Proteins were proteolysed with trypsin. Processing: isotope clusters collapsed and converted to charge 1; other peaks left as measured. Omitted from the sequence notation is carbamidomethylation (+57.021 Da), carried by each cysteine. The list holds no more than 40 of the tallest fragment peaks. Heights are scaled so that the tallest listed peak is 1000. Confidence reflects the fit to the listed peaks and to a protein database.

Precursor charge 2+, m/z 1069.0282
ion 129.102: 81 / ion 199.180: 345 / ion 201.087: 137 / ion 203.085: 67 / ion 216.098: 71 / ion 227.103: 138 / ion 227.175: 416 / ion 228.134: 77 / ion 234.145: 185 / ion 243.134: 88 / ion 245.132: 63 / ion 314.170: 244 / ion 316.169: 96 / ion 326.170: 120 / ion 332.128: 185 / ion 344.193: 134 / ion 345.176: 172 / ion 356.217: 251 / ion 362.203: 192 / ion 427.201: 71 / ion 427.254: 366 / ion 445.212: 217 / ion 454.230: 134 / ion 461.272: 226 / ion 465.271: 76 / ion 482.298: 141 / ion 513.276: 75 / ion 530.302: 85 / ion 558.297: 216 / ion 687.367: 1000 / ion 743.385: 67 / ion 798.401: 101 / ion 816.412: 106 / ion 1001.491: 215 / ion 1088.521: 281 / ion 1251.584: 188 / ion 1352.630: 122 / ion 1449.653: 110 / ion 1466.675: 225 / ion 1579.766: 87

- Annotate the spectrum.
  y1-H2O: 129.102
a2: 199.180
EA internal: 201.087
AM internal: 203.085
NT internal: 216.098
EP internal: 227.103
b2: 227.175
IN internal: 228.134
y2: 234.145
LE internal: 243.134
MI internal: 245.132
LEA internal: 314.170
AMI internal: 316.169
PEV internal: 326.170
EAM internal: 332.128
y3-H2O: 344.193
y3-NH3: 345.176
b3: 356.217
y3: 362.203
b4: 427.254
LEAM internal: 445.212
PEVQ internal: 454.230
y4: 461.272
a5: 530.302
b5: 558.297
y6: 687.367
y7-H2O: 798.401
y7: 816.412
y9: 1001.491
y10: 1088.521
y11: 1251.584
y12: 1352.630
y13-NH3: 1449.653
y13: 1466.675
y14: 1579.766

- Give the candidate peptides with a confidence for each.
  LLEAMINTYSGQEPEVQSK
Probability correct: 0.99

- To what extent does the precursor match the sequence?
  The expected m/z is 1069.0277, making the error +0.4 ppm.

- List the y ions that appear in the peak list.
  y2, y3, y4, y6, y7, y9, y10, y11, y12, y13 and y14.

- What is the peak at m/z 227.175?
  The annotation at m/z 227.175 is b2, which stands for the first 2 residues (LL), charge 1+.

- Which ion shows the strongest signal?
  The m/z 687.367 peak is y6, meaning the last 6 residues (PEVQSK), charge 1+.